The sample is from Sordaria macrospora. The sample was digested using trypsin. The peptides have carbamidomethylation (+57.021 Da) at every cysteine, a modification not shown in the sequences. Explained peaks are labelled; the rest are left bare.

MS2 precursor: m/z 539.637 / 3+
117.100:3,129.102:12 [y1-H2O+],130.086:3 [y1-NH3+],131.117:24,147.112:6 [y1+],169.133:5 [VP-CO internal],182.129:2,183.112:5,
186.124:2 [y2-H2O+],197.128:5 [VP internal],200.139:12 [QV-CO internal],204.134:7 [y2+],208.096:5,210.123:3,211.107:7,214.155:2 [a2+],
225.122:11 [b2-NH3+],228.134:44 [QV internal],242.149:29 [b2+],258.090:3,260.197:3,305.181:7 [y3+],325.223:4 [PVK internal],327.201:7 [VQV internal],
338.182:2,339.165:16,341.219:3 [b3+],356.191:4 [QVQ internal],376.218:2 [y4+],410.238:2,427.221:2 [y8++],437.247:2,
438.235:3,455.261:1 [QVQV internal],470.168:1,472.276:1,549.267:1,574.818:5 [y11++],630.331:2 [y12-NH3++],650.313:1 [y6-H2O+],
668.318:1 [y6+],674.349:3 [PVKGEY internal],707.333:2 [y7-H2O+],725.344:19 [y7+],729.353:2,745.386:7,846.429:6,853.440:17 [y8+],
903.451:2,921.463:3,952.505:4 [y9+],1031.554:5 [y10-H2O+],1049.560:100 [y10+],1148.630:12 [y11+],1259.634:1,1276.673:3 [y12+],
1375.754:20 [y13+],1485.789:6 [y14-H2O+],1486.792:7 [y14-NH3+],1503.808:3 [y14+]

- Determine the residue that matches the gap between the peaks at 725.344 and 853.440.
  The peaks are 128.096 apart, matching lysine (K) with residue mass 128.095.

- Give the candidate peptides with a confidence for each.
  LQVQVPVKGEYATGK
Match confidence: very high

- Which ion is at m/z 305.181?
  Assignment for m/z 305.181: y3+, i.e. the last 3 residues (TGK), charge 1+.

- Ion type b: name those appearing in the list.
  b2 and b3.